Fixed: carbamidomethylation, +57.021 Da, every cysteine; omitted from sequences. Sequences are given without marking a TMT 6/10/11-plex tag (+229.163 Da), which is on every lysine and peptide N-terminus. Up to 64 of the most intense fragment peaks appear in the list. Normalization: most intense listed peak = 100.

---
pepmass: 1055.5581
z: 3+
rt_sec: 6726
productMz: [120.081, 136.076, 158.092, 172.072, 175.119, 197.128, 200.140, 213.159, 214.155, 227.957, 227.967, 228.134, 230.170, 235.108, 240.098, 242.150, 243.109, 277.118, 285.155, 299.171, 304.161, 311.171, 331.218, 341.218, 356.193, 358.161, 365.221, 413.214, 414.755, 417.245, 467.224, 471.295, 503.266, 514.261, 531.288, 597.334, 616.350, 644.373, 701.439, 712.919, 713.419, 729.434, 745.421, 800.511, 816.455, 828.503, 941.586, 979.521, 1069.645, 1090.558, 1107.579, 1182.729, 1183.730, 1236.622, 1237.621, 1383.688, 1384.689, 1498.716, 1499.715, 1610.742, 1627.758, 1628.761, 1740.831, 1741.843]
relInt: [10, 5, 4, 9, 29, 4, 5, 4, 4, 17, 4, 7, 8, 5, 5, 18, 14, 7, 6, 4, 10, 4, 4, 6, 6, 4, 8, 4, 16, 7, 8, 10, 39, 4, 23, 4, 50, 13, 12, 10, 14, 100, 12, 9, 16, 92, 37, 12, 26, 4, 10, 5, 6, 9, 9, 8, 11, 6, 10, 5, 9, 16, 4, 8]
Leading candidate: TGDLIVIQLGNAIEDFEQYATLNIER (0.99)
Bonds covered: 22 of 25
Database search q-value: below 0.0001
Organism: Drosophila melanogaster
Neutral mass: 3163.652 Da
Order not fixed by the main ion series: G2-D3, G10-A12
Peaks accounted for: [(120.081, "immonium F"), (136.076, "immonium Y"), (158.092, "y1-NH3"), (172.072, "int(GN)"), (175.119, "y1"), (200.140, "int(LN-CO)"), (213.159, "int(IV)"), (214.155, "int(IQ-CO)"), (228.134, "int(LN)"), (230.170, "tag ion"), (235.108, "int(YA)"), (242.150, "int(IQ)"), (243.109, "int(GNA)"), (277.118, "int(FE)"), (285.155, "int(LGN)"), (299.171, "int(QLG)"), (304.161, "y2"), (331.218, "b1"), (341.218, "int(VIQ)"), (356.193, "int(LGNA)"), (358.161, "int(IED)"), (413.214, "int(QLGN)"), (417.245, "y3"), (503.266, "b3"), (514.261, "y4-NH3"), (531.288, "y4"), (616.350, "b4"), (644.373, "y5"), (701.439, "a5"), (729.434, "b5"), (745.421, "y6"), (800.511, "a6"), (816.455, "y7"), (828.503, "b6"), (941.586, "b7"), (979.521, "y8"), (1069.645, "b8"), (1090.558, "y9-NH3"), (1107.579, "y9"), (1182.729, "b9"), (1183.730, "b9 isotope"), (1236.622, "y10"), (1237.621, "y10 isotope"), (1383.688, "y11"), (1384.689, "y11 isotope"), (1498.716, "y12"), (1499.715, "y12 isotope"), (1610.742, "y13-NH3"), (1627.758, "y13"), (1628.761, "y13 isotope"), (1740.831, "y14"), (1741.843, "y14 isotope")]

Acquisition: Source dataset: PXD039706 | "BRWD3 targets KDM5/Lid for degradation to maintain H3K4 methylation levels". Organism(s): Drosophila melanogaster. Sample details: material: embryos; time: 18-24 h after egg laying; extract: anti-HA immunoprecipitation; mixed conditions: BRWD3-HA IP and Oregon-R control IP, 3 replicates each. Digestion of the proteins employed trypsin. For these measurements the instrument was Orbitrap Fusion and fragmentation was done by HCD.